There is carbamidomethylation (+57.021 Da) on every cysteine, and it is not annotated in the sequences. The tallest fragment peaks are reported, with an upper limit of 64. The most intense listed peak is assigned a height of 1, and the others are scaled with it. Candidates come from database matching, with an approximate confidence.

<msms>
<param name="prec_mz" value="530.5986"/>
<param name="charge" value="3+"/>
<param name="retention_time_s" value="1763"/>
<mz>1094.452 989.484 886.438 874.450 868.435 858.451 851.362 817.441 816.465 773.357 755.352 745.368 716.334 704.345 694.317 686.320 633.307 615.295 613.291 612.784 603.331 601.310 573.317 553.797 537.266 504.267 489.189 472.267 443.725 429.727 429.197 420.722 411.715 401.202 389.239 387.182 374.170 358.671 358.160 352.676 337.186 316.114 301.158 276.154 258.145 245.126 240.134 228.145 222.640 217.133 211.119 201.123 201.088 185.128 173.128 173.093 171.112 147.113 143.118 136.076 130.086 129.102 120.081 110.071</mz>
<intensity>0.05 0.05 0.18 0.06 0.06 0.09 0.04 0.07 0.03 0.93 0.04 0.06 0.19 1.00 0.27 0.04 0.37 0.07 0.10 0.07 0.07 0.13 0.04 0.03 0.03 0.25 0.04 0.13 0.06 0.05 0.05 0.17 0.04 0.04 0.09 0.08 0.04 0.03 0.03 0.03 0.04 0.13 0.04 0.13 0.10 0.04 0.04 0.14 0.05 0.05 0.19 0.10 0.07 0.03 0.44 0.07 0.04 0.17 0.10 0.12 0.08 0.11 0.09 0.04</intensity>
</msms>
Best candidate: ARPFEDGLAEDIEK
Confidence: 0.99
Alternatives: none close
Formula: C69H108N18O25; Calculated mass: 1588.7733 Da; Error: +0.4 ppm; Explained intensity: 73%; Cleavages seen: 11 of 13
Peak annotations:
y1 147.113
y2 276.154
y3 389.239
y4 504.267
y5 633.307
y6 704.345
y6^2 352.676
y8 874.450
y9 989.484
b2 228.145
b4 472.267
b5 601.310
b5^2 301.158
b6 716.334
b6^2 358.671
b7 773.357
b7^2 387.182
b8 886.438
b8^2 443.725
y1-H2O 129.102
y1-NH3 130.086
y2-H2O 258.145
y5-H2O 615.295
b2-NH3 211.119
b7-H2O 755.352
b8-H2O 868.435
a5 573.317
a8 858.451
internal GL-CO 143.118
internal GL 171.112
internal AE-CO 173.093
internal LA 185.128
internal AE 201.088
internal PF-CO 217.133
internal PF 245.126
internal AED 316.114
internal EDI 358.160
internal PFE 374.170
internal LAED 429.197
imm(F) 120.081

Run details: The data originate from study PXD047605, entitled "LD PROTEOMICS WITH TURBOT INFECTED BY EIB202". organism=Scophthalmus maximus. Sample conditions: material: liver lipid droplets; time: 48 hours post-injection; treatment: PBS injection (control). Protease for the digest: trypsin. The mass spectrometer used was Q Exactive HF, with HCD as the fragmentation method.